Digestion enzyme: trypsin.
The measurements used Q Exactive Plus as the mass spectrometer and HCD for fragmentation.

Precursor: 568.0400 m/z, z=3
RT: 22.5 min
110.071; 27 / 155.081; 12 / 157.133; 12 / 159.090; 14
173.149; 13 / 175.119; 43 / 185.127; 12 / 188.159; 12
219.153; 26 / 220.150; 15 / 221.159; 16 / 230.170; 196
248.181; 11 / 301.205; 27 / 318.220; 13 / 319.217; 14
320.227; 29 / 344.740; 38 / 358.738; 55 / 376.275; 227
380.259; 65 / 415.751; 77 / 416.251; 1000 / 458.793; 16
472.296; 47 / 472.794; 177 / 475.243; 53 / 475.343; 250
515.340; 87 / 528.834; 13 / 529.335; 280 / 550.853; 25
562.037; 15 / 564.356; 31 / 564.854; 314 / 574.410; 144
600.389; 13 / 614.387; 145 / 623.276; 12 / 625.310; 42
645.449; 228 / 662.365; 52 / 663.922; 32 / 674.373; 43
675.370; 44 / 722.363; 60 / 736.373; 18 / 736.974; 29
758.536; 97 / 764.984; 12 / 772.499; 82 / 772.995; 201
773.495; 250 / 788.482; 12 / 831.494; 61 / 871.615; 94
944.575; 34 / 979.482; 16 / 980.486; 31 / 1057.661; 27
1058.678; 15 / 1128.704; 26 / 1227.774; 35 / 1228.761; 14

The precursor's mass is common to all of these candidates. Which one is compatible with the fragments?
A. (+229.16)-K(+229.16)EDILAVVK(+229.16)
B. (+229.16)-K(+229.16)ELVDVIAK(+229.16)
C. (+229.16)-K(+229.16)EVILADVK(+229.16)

A ((+229.16)-K(+229.16)EDILAVVK(+229.16)). The matched b and y ions number 18 for A, 3 for B and 6 for C.

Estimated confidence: very strong, 99%
Matched peaks: 157.133 (int(LA-CO)), 185.127 (int(LA)), 230.170 (cleaved tag), 358.738 (b2 2+), 376.275 (y1), 416.251 (b3 2+), 472.794 (b4 2+), 475.343 (y2), 529.335 (b5 2+), 562.037 (precursor-H2O 3+), 564.854 (b6 2+), 574.410 (y3), 614.387 (b7 2+), 645.449 (y4), 663.922 (b8 2+), 758.536 (y5), 831.494 (b3), 871.615 (y6), 944.575 (b4), 1057.661 (b5), 1128.704 (b6), 1227.774 (b7)